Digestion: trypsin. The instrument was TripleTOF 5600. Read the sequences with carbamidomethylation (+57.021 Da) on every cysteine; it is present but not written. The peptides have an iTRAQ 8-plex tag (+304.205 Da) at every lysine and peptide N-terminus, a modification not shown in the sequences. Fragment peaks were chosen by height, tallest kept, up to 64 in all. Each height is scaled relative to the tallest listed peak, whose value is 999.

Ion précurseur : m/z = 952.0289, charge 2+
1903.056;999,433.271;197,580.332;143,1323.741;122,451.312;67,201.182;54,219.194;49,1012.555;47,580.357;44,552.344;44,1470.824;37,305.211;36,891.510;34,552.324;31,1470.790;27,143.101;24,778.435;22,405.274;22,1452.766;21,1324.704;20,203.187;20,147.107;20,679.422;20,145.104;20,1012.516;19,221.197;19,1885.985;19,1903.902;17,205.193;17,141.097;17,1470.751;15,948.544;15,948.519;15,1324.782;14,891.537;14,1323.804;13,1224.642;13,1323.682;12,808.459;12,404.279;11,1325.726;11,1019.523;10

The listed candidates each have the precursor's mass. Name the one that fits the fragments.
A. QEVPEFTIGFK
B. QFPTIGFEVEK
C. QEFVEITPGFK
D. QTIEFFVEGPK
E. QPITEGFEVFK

Answer: B

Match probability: 99%
Peak assignments: 305.211 (whole tag); 405.274 (a(1)); 433.271 (b(1)); 451.312 (y(1)); 552.344 (a(2)); 580.332 (b(2)); 580.357 (y(2)); 679.422 (y(3)); 778.435 (b(4)); 808.459 (y(4)); 891.537 (b(5)); 948.544 (b(6)); 1012.555 (y(6)); 1224.642 (b(8)); 1323.741 (b(9)); 1452.766 (b(10)); 1470.824 (y(10)); 1903.056 (p)